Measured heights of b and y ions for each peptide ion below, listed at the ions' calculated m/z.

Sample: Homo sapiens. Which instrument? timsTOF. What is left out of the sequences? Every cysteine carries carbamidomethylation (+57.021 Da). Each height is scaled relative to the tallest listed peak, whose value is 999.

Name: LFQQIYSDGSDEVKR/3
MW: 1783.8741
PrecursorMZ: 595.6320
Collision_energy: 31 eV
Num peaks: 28
261.160 357 b(2)
266.166 297 y(4)++
303.214 211 y(2)
323.680 262 y(5)++
367.196 192 y(6)++
389.218 190 b(3)
395.706 656 y(7)++
402.282 221 y(3)
453.220 216 y(8)++
496.736 505 y(9)++
517.277 221 b(4)
531.325 304 y(4)
578.267 999 y(10)++
630.361 180 b(5)
634.810 474 y(11)++
646.352 301 y(5)
698.839 510 y(12)++
733.384 177 y(6)
762.868 520 y(13)++
790.405 870 y(7)
836.402 370 y(14)++
905.432 216 y(8)
992.464 715 y(9)
995.483 236 b(8)
1139.537 90 b(10)
1155.528 333 y(10)
1268.612 245 y(11)
1396.670 92 y(12)

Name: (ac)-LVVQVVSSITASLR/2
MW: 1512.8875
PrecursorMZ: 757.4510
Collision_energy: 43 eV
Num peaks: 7
288.203 184 y(2)
446.272 999 y(4)
547.320 786 y(5)
581.366 815 b(5)
747.436 310 y(7)
834.468 727 y(8)
933.536 689 y(9)

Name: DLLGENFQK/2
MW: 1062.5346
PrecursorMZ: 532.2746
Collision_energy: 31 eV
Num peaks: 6
422.240 703 y(3)
536.283 492 y(4)
642.309 183 b(6)
665.325 387 y(5)
722.347 908 y(6)
835.431 999 y(7)

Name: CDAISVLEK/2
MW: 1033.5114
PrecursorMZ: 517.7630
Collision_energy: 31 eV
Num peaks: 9
276.065 541 b(2)
276.155 290 y(2)
347.102 696 b(3)
389.239 148 y(3)
488.308 490 y(4)
575.340 999 y(5)
688.424 483 y(6)
759.461 516 y(7)
874.488 599 y(8)

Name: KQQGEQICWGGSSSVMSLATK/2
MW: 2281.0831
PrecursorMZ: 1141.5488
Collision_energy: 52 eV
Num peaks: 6
319.198 634 y(3)
385.219 999 b(3)
519.314 557 y(5)
650.354 298 y(6)
812.426 634 b(7)
836.455 528 y(8)

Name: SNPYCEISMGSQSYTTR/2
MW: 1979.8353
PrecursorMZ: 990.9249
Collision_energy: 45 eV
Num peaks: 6
540.278 999 y(4)
755.368 366 y(6)
864.356 588 b(7)
899.422 733 y(8)
1030.462 799 y(9)
1117.494 588 y(10)

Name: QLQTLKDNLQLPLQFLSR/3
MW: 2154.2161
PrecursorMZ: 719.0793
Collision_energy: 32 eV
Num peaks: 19
375.235 63 y(3)
430.753 782 y(7)++
522.303 342 y(4)
527.798 999 b(9)++
584.340 468 b(5)
591.828 510 b(10)++
648.370 84 b(11)++
650.362 475 y(5)
696.896 412 b(12)++
763.446 594 y(6)
860.499 245 y(7)
891.001 321 b(15)++
893.515 664 y(15)++
941.505 168 b(8)
957.544 217 y(16)++
973.583 622 y(8)
1054.589 168 b(9)
1101.641 133 y(9)
1182.648 307 b(10)

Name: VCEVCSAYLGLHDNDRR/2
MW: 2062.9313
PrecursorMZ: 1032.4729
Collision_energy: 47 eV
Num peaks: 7
331.220 459 y(2)
389.149 999 b(3)
488.217 723 b(4)
560.290 941 y(4)
675.317 333 y(5)
806.317 781 b(7)
812.376 562 y(6)